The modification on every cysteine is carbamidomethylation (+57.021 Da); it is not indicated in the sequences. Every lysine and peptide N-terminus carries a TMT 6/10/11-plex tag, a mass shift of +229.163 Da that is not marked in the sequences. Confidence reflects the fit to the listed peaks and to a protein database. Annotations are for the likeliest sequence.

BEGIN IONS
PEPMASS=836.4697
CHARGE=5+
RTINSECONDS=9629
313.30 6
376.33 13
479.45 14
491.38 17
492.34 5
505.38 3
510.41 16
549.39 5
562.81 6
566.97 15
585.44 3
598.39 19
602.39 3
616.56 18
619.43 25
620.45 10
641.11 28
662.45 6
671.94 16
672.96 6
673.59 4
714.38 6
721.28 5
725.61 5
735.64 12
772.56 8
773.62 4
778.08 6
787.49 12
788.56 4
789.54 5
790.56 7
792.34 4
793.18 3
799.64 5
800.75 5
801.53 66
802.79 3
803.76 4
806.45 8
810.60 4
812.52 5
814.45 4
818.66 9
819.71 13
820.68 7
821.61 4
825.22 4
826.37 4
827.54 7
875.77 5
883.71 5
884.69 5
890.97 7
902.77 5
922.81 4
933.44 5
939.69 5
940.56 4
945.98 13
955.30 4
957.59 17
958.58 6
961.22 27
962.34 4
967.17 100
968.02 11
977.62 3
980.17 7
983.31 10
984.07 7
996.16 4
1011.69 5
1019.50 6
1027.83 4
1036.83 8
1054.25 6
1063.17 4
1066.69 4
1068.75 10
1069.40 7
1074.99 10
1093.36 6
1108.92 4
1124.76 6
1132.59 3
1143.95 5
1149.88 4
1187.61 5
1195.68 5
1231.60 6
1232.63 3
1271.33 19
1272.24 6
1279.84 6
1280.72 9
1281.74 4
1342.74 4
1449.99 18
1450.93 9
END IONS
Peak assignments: 376.33 (y1), 491.38 (y2), 619.43 (y3), 789.54 (y5), 957.59 (y7), 479.45 (y7²⁺), 1280.72 (y10), 641.11 (y10²⁺), 819.71 (y11²⁺), 945.98 (y21³⁺), 983.31 (y22³⁺), 1019.50 (b7), 510.41 (b7²⁺), 1132.59 (b8), 566.97 (b8²⁺), 1231.60 (b9), 616.56 (b9²⁺), 787.49 (b12²⁺), 1271.33 (b20²⁺), 1449.99 (b21²⁺), 967.17 (b21³⁺), 602.39 (y3-NH3), 806.45 (a5), 492.34 (y2 isotope), 620.45 (y3 isotope), 958.58 (y7 isotope), 1232.63 (b9 isotope), 1281.74 (y10 isotope)
Candidate peptides:
#1 CTDEVNALVLQTQQEIIENLKPLLPAGIQDK (prob. 99%)
Modifications: only the fixed ones | Formula: C176[13C]12H316N43[15N]3O57S | Error: -3.7 ppm | Bond coverage: 12 of 30 | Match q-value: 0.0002 | Species: Homo sapiens | Measured neutral mass: 4177.312 Da | Order taken from the database: C1-A7, Q11-T12, Q13-L20, P22-L24, P25-A26, G27-I28

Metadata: Species of origin: Homo sapiens. Cleavage enzyme: trypsin. Instrument = Orbitrap Fusion Lumos; fragmentation = CID. Fragments were measured at unit resolution, so match them within 0.5 m/z.